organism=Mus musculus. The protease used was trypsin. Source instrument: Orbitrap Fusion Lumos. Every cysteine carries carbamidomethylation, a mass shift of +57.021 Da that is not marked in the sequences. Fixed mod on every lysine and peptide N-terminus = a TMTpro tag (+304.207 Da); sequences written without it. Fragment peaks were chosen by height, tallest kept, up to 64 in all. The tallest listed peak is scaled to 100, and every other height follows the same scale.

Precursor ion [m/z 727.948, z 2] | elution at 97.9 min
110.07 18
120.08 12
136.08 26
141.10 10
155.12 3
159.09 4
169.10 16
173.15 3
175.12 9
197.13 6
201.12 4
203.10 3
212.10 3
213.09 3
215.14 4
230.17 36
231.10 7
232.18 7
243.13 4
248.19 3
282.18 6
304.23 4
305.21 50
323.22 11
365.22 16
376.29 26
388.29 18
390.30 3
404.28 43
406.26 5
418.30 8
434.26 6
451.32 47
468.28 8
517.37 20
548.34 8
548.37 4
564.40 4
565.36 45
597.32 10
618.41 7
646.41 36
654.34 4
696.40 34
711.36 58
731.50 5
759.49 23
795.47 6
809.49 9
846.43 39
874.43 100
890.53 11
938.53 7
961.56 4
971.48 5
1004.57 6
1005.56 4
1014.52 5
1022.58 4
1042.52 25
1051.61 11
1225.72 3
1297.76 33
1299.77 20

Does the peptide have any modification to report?
No modification to report.

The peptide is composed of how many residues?
The peptide has 7 residues.

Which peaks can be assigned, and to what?
y1 = 451.32 | y2 = 565.36 | y3 = 696.40 | y4 = 809.49 | y5 = 938.53 | y6 = 1051.61 | b1 = 404.28 | b2 = 517.37 | b3 = 646.41 | b4 = 759.49 | b5 = 890.53 | b6 = 1004.57 | y2-NH3 = 548.34 | a1 = 376.29 | a3 = 618.41 | a4 = 731.50 | cleaved tag = 305.21

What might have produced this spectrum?
VLELMNK, 99%
Probably co-isolated: YEGGYPALTEVMNK, 3+, precursor 727.39. Ions: b2 = 597.32 | b3 = 654.34 | b4 = 711.36 | y4 = 795.47 | b5 = 874.43 | b6 = 971.48 | b7 = 1042.52